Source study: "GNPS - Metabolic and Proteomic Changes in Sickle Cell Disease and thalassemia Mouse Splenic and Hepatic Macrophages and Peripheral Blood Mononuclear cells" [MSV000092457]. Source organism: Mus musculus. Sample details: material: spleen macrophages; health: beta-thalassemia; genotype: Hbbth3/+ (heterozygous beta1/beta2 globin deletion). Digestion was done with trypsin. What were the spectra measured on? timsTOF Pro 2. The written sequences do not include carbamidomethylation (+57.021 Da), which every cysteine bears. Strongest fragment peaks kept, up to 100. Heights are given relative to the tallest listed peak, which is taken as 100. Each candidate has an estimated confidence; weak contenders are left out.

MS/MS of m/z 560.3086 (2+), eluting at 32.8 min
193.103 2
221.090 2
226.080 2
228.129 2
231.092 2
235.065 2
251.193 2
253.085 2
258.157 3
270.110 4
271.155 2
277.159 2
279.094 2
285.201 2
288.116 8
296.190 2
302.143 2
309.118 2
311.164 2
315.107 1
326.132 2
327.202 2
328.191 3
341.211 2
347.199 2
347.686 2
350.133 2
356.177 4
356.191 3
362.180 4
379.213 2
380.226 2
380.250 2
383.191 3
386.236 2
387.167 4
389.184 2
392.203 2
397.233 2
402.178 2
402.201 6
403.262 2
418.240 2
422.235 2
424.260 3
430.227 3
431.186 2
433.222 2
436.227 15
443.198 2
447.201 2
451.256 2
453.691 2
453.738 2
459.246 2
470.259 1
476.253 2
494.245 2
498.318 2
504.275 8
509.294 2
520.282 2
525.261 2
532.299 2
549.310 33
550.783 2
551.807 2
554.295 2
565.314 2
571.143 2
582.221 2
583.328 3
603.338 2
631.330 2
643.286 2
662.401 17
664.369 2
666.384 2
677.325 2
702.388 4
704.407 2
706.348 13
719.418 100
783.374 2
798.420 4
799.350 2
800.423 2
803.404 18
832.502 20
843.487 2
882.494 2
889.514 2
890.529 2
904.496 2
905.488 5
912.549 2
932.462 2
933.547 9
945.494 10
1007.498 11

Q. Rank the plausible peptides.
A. {"GETLGLIGFGR": "99%"}

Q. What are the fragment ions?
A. 270.110 = b3-H2O, 288.116 = b3, 362.180 = y3-NH3, 379.213 = y3, 383.191 = b4-H2O, 436.227 = y4, 549.310 = y5, 551.807 = prec-NH3²⁺, 662.401 = y6, 666.384 = b7-H2O, 702.388 = y7-NH3, 719.418 = y7, 832.502 = y8, 933.547 = y9, 945.494 = b10

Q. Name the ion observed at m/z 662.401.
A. The peak at m/z 662.401 is assigned to y6, which represents the last 6 residues (LIGFGR), charge 1+.

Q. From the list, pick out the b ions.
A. b3 and b10.

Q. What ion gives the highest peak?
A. The ion at m/z 719.418 is y7, corresponding to the last 7 residues (GLIGFGR), charge 1+.